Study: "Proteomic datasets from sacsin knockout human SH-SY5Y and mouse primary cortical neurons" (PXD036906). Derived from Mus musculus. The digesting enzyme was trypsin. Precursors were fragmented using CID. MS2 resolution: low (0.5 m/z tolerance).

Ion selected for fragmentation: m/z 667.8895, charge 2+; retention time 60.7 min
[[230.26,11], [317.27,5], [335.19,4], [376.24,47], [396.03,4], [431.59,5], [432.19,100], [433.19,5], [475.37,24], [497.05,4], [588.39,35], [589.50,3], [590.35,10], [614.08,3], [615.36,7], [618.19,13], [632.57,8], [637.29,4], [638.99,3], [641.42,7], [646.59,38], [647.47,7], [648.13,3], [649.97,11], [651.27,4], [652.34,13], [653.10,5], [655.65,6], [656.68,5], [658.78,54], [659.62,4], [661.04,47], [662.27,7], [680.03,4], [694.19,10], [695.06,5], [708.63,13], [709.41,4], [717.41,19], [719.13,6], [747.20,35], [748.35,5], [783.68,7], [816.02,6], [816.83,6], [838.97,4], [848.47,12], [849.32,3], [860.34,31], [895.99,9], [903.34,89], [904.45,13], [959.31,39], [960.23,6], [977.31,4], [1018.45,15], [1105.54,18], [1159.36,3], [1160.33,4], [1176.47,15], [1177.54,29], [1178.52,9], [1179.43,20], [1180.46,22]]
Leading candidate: [TMT6plex]-SDWELVK[TMT6plex]
Estimated confidence: high
Calculated mass: 1333.7647 Da; Share of listed intensity explained: 56%; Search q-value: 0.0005; Observed mass: 1333.764 Da; Order taken from the database: none
Peak identities:
| m/z | ion |
|---|---|
| 317.27 | b(1) |
| 376.24 | y(1) |
| 432.19 | b(2) |
| 433.19 | b(2) 13C |
| 475.37 | y(2) |
| 588.39 | y(3) |
| 589.50 | y(3) 13C |
| 590.35 | a(3) |
| 618.19 | b(3) |
| 658.78 | p-H2O^2 |
| 717.41 | y(4) |
| 747.20 | b(4) |
| 748.35 | b(4) 13C |
| 860.34 | b(5) |
| 903.34 | y(5) |
| 904.45 | y(5) 13C |
| 959.31 | b(6) |
| 960.23 | b(6) 13C |
| 1018.45 | y(6) |